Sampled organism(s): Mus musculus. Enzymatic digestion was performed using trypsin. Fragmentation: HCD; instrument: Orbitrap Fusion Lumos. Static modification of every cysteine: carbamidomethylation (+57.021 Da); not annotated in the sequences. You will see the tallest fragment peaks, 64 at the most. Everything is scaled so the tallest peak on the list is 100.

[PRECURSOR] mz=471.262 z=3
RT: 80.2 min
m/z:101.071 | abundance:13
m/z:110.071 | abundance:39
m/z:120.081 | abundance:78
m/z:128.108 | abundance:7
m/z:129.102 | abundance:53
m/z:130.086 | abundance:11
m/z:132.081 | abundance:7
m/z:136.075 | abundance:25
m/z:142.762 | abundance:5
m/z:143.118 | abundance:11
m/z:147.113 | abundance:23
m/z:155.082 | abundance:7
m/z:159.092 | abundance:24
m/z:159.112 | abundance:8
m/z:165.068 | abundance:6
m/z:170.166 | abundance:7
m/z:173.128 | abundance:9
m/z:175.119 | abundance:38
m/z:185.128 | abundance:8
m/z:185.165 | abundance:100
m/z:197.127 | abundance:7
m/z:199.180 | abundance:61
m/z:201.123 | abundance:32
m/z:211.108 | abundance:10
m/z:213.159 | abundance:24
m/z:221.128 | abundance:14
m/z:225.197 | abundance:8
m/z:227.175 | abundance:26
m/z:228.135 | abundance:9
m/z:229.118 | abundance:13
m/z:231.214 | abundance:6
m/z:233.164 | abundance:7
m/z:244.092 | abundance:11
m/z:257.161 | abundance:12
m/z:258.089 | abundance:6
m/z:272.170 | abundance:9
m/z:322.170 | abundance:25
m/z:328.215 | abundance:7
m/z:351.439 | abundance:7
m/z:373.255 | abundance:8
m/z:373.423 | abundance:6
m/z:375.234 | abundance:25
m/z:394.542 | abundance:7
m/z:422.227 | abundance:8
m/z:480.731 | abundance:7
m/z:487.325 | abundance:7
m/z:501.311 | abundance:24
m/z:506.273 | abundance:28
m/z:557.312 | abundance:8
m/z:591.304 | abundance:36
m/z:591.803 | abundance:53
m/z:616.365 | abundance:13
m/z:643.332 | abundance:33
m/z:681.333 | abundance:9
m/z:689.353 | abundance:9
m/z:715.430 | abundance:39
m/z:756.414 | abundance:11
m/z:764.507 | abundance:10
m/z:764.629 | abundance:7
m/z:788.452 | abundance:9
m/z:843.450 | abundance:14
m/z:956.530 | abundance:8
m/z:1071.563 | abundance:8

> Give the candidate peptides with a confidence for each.
IVQDLSLHMSLR
Estimated confidence: 0.99
Other candidates: -

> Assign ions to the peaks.
185.165	a2
591.803	y10-NH3++
110.071	imm. H
175.119	y1
591.304	y10-H2O++
643.332	y5
506.273	y4
322.170	y5++
375.234	y3
213.159	b2
843.450	y7
101.071	imm. Q
756.414	y6
422.227	y7++
1071.563	y9
956.530	y8

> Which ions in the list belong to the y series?
y1, y3, y4, y5, y6, y7, y8 and y9.

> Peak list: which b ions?
b2.

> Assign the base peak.
Assignment for m/z 185.165: a2, i.e. the first 2 residues (IV), charge 1+, minus CO.